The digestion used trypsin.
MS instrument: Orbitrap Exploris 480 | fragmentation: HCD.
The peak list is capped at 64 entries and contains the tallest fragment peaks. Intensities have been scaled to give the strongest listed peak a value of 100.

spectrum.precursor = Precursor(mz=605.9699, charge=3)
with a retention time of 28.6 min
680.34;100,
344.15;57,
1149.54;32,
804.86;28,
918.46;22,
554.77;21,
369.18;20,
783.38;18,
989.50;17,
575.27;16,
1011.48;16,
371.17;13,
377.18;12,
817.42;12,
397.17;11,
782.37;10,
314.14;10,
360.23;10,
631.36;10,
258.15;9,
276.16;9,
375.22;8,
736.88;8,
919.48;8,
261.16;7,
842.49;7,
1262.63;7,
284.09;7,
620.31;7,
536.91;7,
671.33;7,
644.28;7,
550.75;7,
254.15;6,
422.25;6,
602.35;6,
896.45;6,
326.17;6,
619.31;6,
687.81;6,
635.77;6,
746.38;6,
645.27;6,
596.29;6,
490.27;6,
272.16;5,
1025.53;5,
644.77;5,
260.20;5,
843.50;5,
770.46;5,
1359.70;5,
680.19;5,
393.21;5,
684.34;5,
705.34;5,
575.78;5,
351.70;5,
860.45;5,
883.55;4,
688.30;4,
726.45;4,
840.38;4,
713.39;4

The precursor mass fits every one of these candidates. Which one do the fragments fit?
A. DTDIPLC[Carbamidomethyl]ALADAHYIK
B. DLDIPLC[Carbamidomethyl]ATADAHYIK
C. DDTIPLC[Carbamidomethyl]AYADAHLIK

Candidate B: DLDIPLC[Carbamidomethyl]ATADAHYIK. Count the b and y ions that match: 4 for A, 12 for B and 1 for C.

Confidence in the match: 99%
Peak identities: y2 = 260.20, b3 = 344.15, internal-PLC[Carbamidomethyl] = 371.17, y10²⁺ = 575.27, y5 = 631.36, y12-H2O²⁺ = 671.33, y12²⁺ = 680.34, y13²⁺ = 736.88, y6 = 746.38, y7 = 817.42, y8 = 918.46, y9 = 989.50, y10 = 1149.54, y11 = 1262.63